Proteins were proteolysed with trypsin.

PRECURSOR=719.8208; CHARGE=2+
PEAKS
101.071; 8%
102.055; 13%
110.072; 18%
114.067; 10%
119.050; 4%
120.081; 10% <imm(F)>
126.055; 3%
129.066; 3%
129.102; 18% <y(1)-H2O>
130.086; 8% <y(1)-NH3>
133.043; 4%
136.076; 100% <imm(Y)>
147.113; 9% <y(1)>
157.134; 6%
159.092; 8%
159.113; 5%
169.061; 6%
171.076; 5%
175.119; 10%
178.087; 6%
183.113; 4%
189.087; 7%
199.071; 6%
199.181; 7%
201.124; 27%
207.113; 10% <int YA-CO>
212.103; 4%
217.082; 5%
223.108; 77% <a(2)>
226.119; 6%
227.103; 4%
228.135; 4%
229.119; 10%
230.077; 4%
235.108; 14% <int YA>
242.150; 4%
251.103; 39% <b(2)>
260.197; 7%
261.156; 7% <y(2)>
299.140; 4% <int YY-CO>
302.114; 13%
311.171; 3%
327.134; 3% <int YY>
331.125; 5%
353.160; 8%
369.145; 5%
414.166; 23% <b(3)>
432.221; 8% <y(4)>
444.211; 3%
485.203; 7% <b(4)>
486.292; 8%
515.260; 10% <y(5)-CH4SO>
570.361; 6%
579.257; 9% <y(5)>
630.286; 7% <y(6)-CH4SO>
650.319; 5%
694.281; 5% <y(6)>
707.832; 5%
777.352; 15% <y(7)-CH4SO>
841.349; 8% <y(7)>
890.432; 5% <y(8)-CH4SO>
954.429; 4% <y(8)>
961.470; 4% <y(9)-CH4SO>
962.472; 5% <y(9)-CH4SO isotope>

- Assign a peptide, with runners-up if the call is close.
  SYYAIFDM(ox)GNNK (high)